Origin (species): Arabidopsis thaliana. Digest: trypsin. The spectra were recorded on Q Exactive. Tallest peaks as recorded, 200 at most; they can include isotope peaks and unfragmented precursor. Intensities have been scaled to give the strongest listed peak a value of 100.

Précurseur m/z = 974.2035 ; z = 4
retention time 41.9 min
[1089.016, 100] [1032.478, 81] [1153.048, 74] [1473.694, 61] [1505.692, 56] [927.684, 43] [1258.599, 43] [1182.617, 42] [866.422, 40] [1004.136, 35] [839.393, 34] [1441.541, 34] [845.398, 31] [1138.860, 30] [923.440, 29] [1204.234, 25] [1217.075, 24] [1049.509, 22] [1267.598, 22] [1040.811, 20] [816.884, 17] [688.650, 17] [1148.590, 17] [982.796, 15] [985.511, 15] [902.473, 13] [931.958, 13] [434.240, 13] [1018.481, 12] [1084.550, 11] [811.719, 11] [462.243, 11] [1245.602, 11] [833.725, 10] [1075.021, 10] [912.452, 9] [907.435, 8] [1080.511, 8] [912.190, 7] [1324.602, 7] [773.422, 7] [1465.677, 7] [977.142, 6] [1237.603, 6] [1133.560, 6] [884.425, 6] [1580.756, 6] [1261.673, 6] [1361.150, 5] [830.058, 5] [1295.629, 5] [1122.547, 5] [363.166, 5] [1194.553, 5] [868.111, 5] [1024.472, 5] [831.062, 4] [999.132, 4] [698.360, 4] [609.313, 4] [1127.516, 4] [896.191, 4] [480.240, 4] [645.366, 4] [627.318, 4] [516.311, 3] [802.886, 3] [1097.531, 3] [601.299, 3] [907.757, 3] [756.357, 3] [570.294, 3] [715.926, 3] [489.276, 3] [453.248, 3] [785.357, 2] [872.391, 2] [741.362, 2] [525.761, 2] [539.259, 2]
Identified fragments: 363.166 is b4-H2O; 462.243 is b5-H2O; 480.240 is b5; 570.294 is int(PPVFE); 601.299 is int(PVFEQ); 609.313 is b6-H2O; 627.318 is b6; 645.366 is y5; 698.360 is int(PPVFEQ); 756.357 is b7; 773.422 is y6; 866.422 is b8-H2O; 884.425 is b8; 902.473 is y7; 927.684 is y30^4; 985.511 is y8-CH4SO; 1004.136 is y24^3; 1032.478 is y8-NH3; 1049.509 is y8; 1138.860 is y27^3; 1148.590 is y9; 1194.553 is b20^2; 1204.234 is y29^3; 1261.673 is y10; 1473.694 is y24-CH4SO^2; 1505.692 is y24^2
Peptide candidates: {"EGPPVFEQPEM(diox)TYEKLMEYGNMLVM(ox)EQENVKR": "speculative", "EGPPVFEQPEMTYEKLM(diox)EYGNMLVM(ox)EQENVKR": "speculative", "EGPPVFEQPEMTYEKLMEYGNM(diox)LVM(ox)EQENVKR": "speculative"}
The site of the modification is ambiguous.